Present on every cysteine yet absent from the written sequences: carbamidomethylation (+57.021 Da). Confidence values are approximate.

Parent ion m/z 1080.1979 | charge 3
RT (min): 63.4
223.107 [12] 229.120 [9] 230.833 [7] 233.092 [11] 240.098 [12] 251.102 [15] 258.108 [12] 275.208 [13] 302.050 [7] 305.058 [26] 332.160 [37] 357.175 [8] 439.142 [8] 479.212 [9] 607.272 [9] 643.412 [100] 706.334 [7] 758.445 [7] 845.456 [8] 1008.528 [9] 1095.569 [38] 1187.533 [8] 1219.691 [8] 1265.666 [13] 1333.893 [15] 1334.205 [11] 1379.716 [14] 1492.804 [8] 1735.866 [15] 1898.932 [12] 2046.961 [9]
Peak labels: y2 (275.208); y6 (643.412); y7 (758.445); y9 (1008.528); y10 (1095.569); y12 (1265.666); y13 (1379.716); y14 (1492.804); y17 (1735.866); y18 (1898.932); b2 (251.102); b4 (479.212); b5 (607.272); b6 (706.334); b2-H2O (233.092); b3-H2O (332.160); a2 (223.107); internal VE (229.120); internal EQ-H2O (240.098); internal EQ (258.108); internal VEQ (357.175)
ID: YSVEQVGVTVEFYGGELNGLSYSDPATVKK selected as M+2, 85%; else other, 15%
Theoretical neutral mass: 3235.5925 Da; Measured neutral mass: 3237.572 Da (M+2 peak)

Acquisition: Proteins were digested with trypsin. Tandem mass spectra were obtained on Q Exactive HF by means of HCD fragmentation.